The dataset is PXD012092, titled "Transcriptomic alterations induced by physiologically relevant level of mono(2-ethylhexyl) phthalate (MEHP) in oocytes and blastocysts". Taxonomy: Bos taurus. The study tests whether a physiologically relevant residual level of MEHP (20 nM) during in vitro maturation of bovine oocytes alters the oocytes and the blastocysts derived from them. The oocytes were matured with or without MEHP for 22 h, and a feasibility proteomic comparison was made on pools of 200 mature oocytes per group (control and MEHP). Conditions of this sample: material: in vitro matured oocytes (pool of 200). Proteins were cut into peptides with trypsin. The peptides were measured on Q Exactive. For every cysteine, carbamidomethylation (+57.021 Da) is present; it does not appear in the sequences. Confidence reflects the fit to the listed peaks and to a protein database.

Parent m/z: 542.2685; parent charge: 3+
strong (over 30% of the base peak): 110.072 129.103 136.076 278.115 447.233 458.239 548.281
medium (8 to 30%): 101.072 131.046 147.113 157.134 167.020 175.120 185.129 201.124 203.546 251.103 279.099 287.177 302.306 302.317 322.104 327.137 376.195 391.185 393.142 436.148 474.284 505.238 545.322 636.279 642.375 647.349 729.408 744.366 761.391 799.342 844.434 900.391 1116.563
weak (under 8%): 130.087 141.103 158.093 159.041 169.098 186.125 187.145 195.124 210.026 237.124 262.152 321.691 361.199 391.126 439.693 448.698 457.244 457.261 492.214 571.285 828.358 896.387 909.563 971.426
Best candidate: HDREDKDSPALWR (confidence 0.99)
Modifications: none | Error: +5.1 ppm | Share of listed intensity explained: 28% | Cleavages seen: 10 of 12 | Source protein: Bis(5'-adenosyl)-triphosphatase (FHIT, Q1KZG4) | Location: 120-132 | Organism: Bos taurus
What each peak is: 458.239 [y11(3+)]; 110.072 [immonium H]; 642.375 [y5]; 175.120 [y1]; 729.408 [y6]; 545.322 [y4]; 744.366 [y12(2+)]; 844.434 [y7]; 474.284 [y3]; 327.137 [b5(2+)]; 391.185 [b6(2+)]; 492.214 [b8(2+)]; 321.691 [y5(2+)]; 158.093 [y1-17]; 448.698 [b7(2+)]; 896.387 [b7]; 457.261 [y3-17]; 361.199 [y2]; 439.693 [b7-18(2+)]